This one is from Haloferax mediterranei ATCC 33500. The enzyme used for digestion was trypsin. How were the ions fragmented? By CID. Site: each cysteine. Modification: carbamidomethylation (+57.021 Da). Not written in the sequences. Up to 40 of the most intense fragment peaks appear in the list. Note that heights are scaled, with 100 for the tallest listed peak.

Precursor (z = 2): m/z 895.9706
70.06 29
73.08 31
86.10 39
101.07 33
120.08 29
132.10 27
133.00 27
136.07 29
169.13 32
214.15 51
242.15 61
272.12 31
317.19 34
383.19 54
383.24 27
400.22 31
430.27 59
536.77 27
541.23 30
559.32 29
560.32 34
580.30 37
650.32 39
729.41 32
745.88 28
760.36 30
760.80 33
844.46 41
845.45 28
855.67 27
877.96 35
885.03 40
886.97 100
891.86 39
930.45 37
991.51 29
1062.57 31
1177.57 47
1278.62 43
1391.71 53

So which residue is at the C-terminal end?
Arginine, R.

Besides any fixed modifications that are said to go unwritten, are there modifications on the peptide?
No reportable modification.

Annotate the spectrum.
imm. L/I 86.10; a1+ 101.07; imm. F 120.08; a2+ 214.15; b2+ 242.15; y3+ 317.19; b4-NH3+ 383.19; b4+ 400.22; y4+ 430.27; y5+ 559.32; y7+ 729.41; y8+ 844.46; prec-H2O++ 886.97; b9-NH3+ 930.45; y9+ 991.51; y10+ 1062.57; y11+ 1177.57; y12+ 1278.62; y13+ 1391.71

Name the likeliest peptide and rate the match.
#1 QIGTLTDAFDAVELAAR	very strong